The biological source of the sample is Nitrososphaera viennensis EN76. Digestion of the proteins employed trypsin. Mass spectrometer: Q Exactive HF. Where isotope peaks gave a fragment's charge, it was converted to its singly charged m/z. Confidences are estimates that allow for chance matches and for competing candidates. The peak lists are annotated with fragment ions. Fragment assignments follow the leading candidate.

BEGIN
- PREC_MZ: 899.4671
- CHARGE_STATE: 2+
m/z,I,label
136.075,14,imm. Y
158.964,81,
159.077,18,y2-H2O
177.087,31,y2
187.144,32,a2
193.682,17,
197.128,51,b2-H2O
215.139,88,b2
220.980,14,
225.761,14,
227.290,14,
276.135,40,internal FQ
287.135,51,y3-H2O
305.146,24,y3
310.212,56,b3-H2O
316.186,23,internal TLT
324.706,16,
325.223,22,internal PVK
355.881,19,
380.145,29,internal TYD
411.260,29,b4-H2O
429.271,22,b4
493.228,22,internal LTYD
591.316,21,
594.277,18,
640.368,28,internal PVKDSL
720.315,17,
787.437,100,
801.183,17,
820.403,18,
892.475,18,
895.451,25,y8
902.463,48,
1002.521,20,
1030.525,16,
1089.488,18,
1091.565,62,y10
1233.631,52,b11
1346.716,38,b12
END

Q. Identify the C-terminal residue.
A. Alanine, A.

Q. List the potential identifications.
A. LTLTYDPVKDSLFQSA [0.99]

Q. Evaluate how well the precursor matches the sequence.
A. With a calculated m/z of 899.4671, the error comes to 0.0 ppm.

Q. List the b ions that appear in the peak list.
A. b2, b4, b11 and b12.

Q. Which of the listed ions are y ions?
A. y2, y3, y8 and y10.

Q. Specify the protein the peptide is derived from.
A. ABC uptake transporter, substrate-binding protein (NVIE_024150, A0A060HND3), residues 312 to 327.